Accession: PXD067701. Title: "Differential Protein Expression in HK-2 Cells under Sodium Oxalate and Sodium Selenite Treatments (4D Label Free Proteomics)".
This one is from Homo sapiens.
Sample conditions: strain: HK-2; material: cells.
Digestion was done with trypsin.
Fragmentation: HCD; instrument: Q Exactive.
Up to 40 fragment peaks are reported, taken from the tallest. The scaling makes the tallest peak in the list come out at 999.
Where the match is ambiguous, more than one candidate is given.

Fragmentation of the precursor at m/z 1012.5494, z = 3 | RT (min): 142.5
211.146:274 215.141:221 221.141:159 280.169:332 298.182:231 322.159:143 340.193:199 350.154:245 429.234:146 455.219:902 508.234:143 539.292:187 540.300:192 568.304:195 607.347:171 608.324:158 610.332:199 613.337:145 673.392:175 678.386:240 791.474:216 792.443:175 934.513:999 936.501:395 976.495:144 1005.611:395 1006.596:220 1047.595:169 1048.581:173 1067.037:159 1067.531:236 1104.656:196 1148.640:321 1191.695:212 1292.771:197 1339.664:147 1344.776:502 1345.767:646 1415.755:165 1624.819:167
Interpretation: TLVDIAK[Carbamyl]SQDAEVGDGTTSVTLLAAEFLK
Match confidence: speculative, 35%
Other candidates: none
Neutral mass: 3034.626 Da
Fragment ions: 215.141 -> b2; 429.234 -> b4; 607.347 -> y5; 678.386 -> y6; 791.474 -> y7; 1005.611 -> y9; 1104.656 -> y10; 1191.695 -> y11; 1292.771 -> y12; 1624.819 -> b16-H2O